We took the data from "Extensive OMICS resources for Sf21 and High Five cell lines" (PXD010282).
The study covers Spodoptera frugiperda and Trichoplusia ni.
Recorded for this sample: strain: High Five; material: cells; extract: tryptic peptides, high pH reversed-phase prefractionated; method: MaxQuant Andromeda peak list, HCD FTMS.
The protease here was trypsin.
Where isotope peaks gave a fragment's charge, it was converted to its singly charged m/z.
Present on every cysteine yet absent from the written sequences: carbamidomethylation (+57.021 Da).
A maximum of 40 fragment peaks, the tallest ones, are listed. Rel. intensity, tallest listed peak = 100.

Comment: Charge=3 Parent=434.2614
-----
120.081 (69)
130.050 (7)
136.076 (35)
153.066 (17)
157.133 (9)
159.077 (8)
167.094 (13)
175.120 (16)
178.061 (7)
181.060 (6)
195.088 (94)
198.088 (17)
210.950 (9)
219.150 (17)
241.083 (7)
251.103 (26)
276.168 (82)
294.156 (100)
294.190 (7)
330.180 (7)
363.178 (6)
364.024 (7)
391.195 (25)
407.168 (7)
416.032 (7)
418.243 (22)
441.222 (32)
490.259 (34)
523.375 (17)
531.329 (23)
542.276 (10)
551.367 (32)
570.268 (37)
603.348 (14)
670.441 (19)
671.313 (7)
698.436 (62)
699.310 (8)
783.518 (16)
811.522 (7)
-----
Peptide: ALRPIFLVDTR - firm
PTMs: none
Molecular formula: C60H101N17O15
Monoisotopic mass: 1299.7663 Da
Matched intensity: 41%
Bonds covered: 6 of 10
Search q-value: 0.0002
Matched peaks: y1 at 175.120; y2 at 276.168; y3 at 391.195; y4 at 490.259; y5 at 603.348; b5 at 551.367; b6 at 698.436; b7 at 811.522; a2 at 157.133; a5 at 523.375; a6 at 670.441; Imm-F at 120.081